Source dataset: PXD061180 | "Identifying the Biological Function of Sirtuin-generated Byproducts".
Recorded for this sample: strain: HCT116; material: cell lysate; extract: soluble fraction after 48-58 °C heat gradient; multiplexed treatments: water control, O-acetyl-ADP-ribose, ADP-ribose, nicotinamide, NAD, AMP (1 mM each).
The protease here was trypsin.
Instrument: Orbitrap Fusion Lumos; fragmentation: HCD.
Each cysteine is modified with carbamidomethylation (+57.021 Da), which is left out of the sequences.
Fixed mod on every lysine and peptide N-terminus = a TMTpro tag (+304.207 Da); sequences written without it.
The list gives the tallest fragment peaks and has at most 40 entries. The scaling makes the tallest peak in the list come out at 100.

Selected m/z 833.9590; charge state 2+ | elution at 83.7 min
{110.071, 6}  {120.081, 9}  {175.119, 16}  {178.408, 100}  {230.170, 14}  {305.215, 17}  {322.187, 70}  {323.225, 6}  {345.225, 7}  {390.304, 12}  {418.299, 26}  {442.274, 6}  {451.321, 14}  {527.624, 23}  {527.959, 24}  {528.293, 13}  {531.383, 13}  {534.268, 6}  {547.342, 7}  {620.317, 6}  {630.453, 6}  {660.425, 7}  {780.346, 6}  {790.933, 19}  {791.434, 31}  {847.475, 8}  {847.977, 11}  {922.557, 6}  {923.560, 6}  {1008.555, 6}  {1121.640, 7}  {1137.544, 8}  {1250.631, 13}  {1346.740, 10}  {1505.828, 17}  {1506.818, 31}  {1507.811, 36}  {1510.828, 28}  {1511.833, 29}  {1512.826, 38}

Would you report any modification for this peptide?
No, none to report.

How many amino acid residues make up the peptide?
Peptide length = 11 residues.

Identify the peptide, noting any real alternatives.
ILVECLTPDFR, very strong, 99%

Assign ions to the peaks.
m/z 175.119: y1
m/z 322.187: y2
m/z 534.268: y4
m/z 418.299: b1
m/z 531.383: b2
m/z 630.453: b3
m/z 390.304: a1
m/z 120.081: imm(F)
m/z 305.215: tag ion